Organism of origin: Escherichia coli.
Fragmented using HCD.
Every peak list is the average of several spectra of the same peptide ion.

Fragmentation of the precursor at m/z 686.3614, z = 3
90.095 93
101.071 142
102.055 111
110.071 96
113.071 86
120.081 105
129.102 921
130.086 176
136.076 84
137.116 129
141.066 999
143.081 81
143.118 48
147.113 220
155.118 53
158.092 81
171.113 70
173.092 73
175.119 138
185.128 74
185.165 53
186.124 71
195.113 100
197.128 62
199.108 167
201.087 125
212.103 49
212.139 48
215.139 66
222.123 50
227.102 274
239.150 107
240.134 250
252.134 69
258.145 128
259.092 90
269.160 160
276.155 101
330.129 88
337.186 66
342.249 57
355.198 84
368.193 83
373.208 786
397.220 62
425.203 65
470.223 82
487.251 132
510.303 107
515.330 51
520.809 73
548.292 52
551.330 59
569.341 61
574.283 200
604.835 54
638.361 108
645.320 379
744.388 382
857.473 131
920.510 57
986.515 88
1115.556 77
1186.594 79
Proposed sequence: GM[+57.0215]KGAIQKAEEIVASNPEK
Match probability: 0.30
Lower-ranked matches: GMK[+57.0215]GAIQKAEEIVASNPEK (0.25); [+57.0215]-GMKGAIQKAEEIVASNPEK (0.20); GMKGAIQK[+57.0215]AEEIVASNPEK (0.20)
The doubt is over which residue is modified.
Species: Escherichia coli
Fragment matches, assuming the first:
- Q immonium, 101.071
- E immonium, 102.055
- y1-H2O, 129.102
- y1-NH3, 130.086
- y1, 147.113
- y2-H2O, 258.145
- y2, 276.155
- internal AEE, 330.129
- y3-H2O, 355.198
- y3, 373.208
- y4-NH3, 470.223
- y4, 487.251
- y5, 574.283
- y6, 645.320
- y7, 744.388
- y8, 857.473
- y9, 986.515
- y10, 1115.556
- y11, 1186.594